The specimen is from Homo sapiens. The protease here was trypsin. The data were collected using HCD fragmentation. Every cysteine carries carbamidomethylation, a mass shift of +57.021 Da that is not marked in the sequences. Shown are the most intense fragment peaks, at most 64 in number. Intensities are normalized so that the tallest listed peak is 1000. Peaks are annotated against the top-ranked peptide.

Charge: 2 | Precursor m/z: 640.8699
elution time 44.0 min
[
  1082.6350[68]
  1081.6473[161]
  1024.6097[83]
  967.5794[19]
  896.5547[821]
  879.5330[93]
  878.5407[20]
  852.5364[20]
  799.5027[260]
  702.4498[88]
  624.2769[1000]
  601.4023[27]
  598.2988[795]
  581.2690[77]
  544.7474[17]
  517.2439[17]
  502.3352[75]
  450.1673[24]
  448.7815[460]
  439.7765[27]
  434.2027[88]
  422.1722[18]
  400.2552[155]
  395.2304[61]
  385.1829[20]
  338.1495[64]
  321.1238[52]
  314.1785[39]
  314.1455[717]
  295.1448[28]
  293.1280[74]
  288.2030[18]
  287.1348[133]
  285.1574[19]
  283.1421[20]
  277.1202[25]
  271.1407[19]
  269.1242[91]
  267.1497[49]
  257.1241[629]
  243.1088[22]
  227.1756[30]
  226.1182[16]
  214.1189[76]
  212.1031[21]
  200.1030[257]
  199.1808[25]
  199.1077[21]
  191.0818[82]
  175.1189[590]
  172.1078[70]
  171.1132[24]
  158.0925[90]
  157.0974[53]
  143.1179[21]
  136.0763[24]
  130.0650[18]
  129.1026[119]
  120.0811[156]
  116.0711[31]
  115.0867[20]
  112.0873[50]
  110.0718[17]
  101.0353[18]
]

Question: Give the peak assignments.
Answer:
175.1189: y1
288.2030: y2
502.3352: y4
601.4023: y5
702.4498: y6
799.5027: y7
400.2552: y7 2+
896.5547: y8
448.7815: y8 2+
1024.6097: y10
101.0353: b1
200.1030: b2
257.1241: b3
314.1455: b4
385.1829: b5
158.0925: y1-NH3
878.5407: y8-H2O
879.5330: y8-NH3
439.7765: y8-H2O 2+
172.1078: a2
129.1026: internal VG-CO
157.0974: internal VG
171.1132: internal PT-CO
199.1077: internal PT
199.1808: internal LL-CO
214.1189: internal VGG
226.1182: internal GAP
227.1756: internal LL
283.1421: internal GGAP
285.1574: internal VGGA
395.2304: internal PPTV
112.0873: Imm-R-NH3

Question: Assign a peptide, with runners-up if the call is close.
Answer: {"[+43.0058]-GVGGAPPTVTLLR": "99%"}

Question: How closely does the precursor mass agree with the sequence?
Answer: Since the calculated m/z is 640.8697, the error works out to +0.3 ppm.

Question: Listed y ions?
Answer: y1, y2, y4, y5, y6, y7, y8 and y10.

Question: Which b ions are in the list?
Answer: b1, b2, b3, b4 and b5.